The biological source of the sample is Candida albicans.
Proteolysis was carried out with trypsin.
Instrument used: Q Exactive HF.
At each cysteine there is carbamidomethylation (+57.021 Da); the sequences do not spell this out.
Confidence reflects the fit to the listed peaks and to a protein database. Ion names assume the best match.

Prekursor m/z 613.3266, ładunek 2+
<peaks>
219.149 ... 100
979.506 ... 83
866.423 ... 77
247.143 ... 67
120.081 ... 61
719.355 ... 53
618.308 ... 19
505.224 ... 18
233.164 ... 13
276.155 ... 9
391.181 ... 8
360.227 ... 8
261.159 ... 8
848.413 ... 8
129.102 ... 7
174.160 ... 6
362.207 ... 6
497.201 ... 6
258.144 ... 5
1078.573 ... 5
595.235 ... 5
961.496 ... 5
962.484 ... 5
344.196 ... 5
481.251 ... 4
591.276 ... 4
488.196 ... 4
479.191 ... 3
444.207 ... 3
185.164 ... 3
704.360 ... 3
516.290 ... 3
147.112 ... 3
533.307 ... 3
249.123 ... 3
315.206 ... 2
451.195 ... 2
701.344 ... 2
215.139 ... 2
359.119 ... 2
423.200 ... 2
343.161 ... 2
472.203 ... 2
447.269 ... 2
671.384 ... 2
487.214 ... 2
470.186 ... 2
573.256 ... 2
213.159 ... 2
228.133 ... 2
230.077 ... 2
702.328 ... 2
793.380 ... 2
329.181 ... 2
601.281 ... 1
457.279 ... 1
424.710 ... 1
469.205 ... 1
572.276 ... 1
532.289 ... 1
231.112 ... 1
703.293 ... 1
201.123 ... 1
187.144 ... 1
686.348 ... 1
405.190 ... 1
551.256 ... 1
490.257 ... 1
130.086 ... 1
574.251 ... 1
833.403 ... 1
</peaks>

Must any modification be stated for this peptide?
No, none.

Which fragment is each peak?
147.112	y1
276.155	y2
391.181	y3
505.224	y4
618.308	y5
719.355	y6
866.423	y7
979.506	y8
490.257	y8²⁺
1078.573	y9
247.143	b2
360.227	b3
129.102	y1-H2O
130.086	y1-NH3
258.144	y2-H2O
487.214	y4-H2O
488.196	y4-NH3
601.281	y5-NH3
701.344	y6-H2O
702.328	y6-NH3
848.413	y7-H2O
424.710	y7-H2O²⁺
961.496	y8-H2O
962.484	y8-NH3
481.251	y8-H2O²⁺
219.149	a2
185.164	int VI-CO
187.144	int TL-CO
213.159	int VI
215.139	int TL
228.133	int LN
230.077	int ND
231.112	int FT-H2O
233.164	int IF-CO
249.123	int FT
261.159	int IF
329.181	int TLN
343.161	int LND
344.196	int IFT-H2O
359.119	int NDE
362.207	int IFT
444.207	int TLND
472.203	int LNDE
120.081	F immonium

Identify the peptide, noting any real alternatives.
FVIFTLNDEK, almost certain, 99%

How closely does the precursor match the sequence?
The theoretical m/z is 613.3268, which gives an error of -0.3 ppm.

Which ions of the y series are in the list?
y1, y2, y3, y4, y5, y6, y7, y8 and y9.

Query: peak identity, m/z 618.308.
For m/z 618.308, the assignment is y5: the last 5 residues (LNDEK), charge 1+.

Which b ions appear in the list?
b2 and b3.